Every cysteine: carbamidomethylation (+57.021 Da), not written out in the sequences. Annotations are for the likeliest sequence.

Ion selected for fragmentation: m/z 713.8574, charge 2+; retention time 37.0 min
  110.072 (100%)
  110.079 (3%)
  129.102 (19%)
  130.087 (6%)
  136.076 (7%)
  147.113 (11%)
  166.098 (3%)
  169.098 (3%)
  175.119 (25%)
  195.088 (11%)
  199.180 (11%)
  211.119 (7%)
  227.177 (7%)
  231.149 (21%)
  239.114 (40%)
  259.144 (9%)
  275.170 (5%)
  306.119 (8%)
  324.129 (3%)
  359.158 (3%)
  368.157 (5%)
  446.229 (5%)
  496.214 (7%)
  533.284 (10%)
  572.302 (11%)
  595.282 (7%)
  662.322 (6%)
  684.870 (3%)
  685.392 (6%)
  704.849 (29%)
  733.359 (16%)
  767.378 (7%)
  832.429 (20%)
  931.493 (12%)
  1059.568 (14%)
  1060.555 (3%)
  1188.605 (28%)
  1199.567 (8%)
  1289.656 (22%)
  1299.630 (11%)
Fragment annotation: {"y1": 175.119, "y4": 533.284, "y5": 662.322, "y6": 733.359, "y7": 832.429, "y8": 931.493, "y9": 1059.568, "y10": 1188.605, "y11": 1289.656, "b2": 239.114, "b3": 368.157, "b4": 496.214, "b5": 595.282, "a2": 211.119, "precursor-H2O++": 704.849, "TEQ internal": 359.158, "imm. H": 110.072}
Putative peptide: HTEQVVAENPFR
Posterior probability: 0.99
PTMs: none
Elemental formula: C62H95N19O20
Intensity explained: 66%
Backbone bonds with an ion: 9 of 11
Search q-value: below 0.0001
Precursor neutral mass: 1425.700 Da

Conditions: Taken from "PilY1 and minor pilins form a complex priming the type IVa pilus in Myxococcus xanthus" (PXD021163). Sample source (organism): Myxococcus xanthus DK 1622. Sample details: strain: DK1622 derivative. Protease for the digest: trypsin. Spectra were acquired on Q Exactive.